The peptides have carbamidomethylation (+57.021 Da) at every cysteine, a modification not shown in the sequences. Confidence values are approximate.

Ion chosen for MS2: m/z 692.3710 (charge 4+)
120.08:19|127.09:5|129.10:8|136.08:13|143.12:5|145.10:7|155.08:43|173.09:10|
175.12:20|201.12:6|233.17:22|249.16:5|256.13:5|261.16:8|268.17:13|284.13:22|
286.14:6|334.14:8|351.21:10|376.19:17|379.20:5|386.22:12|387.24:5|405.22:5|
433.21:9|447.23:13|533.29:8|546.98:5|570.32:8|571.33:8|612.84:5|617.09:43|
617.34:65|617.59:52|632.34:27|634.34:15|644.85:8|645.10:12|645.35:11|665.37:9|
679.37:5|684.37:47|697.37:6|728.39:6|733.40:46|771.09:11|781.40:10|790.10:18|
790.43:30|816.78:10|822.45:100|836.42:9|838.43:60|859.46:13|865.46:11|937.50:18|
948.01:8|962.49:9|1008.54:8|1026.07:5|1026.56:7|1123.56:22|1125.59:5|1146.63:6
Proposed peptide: ATEPGLFGVWAHNGEVRTARLLSER - 0.90
Modified residues: none; Elemental formula: C122H192N38O36; Intensity explained: 63%; Order not shown by the fragments: A1-T2, A11-E24
Ion assignments:
120.08: immonium F
145.10: a2
155.08: b2-H2O
173.09: b2
175.12: y1
201.12: LS internal
233.17: LF-CO internal
261.16: LF internal
268.17: PGL internal
284.13: b3-H2O
286.14: GEV internal
570.32: y15^3+
571.33: PGLFGV internal
617.09: y22^4+
617.34: y22^4+ M+1
617.59: y22^4+ M+2
632.34: y16^3+
665.37: y17^3+
684.37: y18^3+
733.40: y19^3+
771.09: y20^3+
790.10: y21^3+
790.43: y21^3+ M+1
822.45: y22^3+
865.46: y23^3+
948.01: y16^2+

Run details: The analysed material came from Homo sapiens. For digestion, trypsin was used. The spectra were recorded with HCD fragmentation.